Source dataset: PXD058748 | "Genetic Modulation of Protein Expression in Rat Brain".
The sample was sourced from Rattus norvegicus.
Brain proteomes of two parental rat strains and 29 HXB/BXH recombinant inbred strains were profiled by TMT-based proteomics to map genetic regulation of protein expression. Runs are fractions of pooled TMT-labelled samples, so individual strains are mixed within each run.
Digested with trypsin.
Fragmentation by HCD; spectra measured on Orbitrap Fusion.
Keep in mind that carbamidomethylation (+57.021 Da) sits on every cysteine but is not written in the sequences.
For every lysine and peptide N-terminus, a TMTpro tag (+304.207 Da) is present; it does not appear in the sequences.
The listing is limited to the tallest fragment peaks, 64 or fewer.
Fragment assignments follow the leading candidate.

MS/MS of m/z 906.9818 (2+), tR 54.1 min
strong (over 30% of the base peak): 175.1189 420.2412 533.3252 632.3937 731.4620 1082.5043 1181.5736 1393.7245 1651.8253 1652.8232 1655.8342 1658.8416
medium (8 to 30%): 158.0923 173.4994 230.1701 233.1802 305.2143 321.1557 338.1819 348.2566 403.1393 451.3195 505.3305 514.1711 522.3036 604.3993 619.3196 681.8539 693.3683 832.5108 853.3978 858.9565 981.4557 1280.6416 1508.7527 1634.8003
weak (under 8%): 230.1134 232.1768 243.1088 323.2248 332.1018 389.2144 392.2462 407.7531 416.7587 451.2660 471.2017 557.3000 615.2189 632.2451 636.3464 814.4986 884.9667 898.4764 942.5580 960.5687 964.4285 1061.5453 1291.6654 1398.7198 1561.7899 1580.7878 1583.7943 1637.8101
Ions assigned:
420.2412: b1
632.3937: b3
1393.7245: y12
533.3252: b2
731.4620: b4
175.1189: y1
1181.5736: y10
1082.5043: y9
1280.6416: y11
693.3683: y6
305.2143: intact tag
321.1557: y2-NH3
604.3993: a3
981.4557: y8
505.3305: a2
522.3036: y4
403.1393: CGNA internal
853.3978: y7
619.3196: y5-NH3
832.5108: b5
338.1819: y2
158.0923: y1-NH3
332.1018: CGN internal
392.2462: a1
814.4986: b5-H2O
942.5580: b6-H2O
451.2660: y3
230.1134: TQ internal
636.3464: y5
898.4764: p-NH3(2+)
960.5687: b6
243.1088: GNA internal
964.4285: y8-NH3
1291.6654: b9
Match: DLVVTQCGNAIYR (99%)
Mods: only the fixed ones
Chemical formula: C72[13C]7H130N20[15N]2O24S
Error: -1.9 ppm
Intensity explained: 62%
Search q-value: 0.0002
Species: Rattus norvegicus
Neutral mass: 1811.949 Da
Order not fixed by the main ion series: none